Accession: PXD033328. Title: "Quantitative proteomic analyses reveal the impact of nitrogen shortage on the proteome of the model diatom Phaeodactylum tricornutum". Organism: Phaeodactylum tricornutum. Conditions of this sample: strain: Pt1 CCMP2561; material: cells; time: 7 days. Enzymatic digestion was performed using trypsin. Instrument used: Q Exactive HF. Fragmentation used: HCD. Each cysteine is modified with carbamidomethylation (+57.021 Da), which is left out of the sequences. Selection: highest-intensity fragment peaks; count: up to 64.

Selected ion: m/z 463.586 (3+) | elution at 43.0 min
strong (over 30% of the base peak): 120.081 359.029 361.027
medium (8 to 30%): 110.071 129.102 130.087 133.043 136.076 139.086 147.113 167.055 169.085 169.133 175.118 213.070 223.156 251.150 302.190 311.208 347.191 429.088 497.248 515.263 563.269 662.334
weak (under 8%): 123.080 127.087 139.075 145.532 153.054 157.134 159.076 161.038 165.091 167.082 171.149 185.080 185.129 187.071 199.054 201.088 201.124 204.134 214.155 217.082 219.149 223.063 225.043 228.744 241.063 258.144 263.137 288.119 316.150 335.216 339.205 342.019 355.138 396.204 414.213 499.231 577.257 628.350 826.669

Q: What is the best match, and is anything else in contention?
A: HLYTLVVTDAEK (confidence 99%)

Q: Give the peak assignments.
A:
147.113	y1
347.191	y3
563.269	y5
662.334	y6
251.150	b2
414.213	b3
515.263	b4
628.350	b5
129.102	y1-H2O
130.087	y1-NH3
258.144	y2-H2O
396.204	b3-H2O
497.248	b4-H2O
223.156	a2
288.119	internal-TDA
316.150	internal-VTD
110.071	imm. H
136.076	imm. Y

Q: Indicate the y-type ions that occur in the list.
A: y1, y3, y5 and y6.

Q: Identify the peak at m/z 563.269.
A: m/z 563.269, ion y5, the last 5 residues (TDAEK), charge 1+.

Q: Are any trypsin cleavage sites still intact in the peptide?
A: The peptide contains none.

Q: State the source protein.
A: 60S ribosomal protein L38 (PTTT1_LOCUS52155, A0A8J9T735), residues 41 to 52.